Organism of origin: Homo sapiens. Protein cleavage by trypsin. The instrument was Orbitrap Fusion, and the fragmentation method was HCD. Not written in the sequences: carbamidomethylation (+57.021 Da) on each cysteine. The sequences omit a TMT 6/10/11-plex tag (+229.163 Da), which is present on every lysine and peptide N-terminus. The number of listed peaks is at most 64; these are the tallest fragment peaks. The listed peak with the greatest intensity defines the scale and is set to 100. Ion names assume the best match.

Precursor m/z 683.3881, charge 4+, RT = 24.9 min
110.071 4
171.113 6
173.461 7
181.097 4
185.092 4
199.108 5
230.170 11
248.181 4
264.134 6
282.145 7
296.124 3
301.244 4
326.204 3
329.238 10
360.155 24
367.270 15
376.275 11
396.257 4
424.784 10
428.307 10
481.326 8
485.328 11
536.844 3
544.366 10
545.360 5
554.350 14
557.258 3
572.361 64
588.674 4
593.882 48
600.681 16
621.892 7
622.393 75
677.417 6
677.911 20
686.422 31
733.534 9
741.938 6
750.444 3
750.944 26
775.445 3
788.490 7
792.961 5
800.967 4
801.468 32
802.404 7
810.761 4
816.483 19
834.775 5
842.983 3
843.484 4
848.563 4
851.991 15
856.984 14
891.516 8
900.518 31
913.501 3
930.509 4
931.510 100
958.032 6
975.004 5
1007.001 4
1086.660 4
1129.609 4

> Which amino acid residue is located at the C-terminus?
That is lysine (K).

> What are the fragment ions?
{"376.275": "y1", "733.534": "y2", "367.270": "y2^2+", "848.563": "y3", "424.784": "y3^2+", "481.326": "y4^2+", "545.360": "y5^2+", "593.882": "y6^2+", "396.257": "y6^3+", "622.393": "y7^2+", "686.422": "y8^2+", "750.944": "y9^2+", "801.468": "y10^2+", "851.991": "y11^2+", "900.518": "y12^2+", "600.681": "y12^3+", "958.032": "y13^2+", "329.238": "b1", "428.307": "b2", "485.328": "b3", "572.361": "b4", "816.483": "b6", "931.510": "b7", "1129.609": "b9", "536.844": "y5-NH3^2+", "677.417": "y8-H2O^2+", "677.911": "y8-NH3^2+", "741.938": "y9-H2O^2+", "792.961": "y10-NH3^2+", "842.983": "y11-H2O^2+", "843.484": "y11-NH3^2+", "891.516": "y12-H2O^2+", "554.350": "b4-H2O", "913.501": "b7-H2O", "301.244": "a1", "544.366": "a4", "788.490": "a6", "171.113": "int PT-CO", "181.097": "int PT-H2O", "185.092": "int SP", "199.108": "int PT", "360.155": "int PFD", "557.258": "int PTTEQ", "230.170": "intact tag"}

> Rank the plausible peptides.
#1 VVGSPFDPTTEQGPQIDKK [0.99]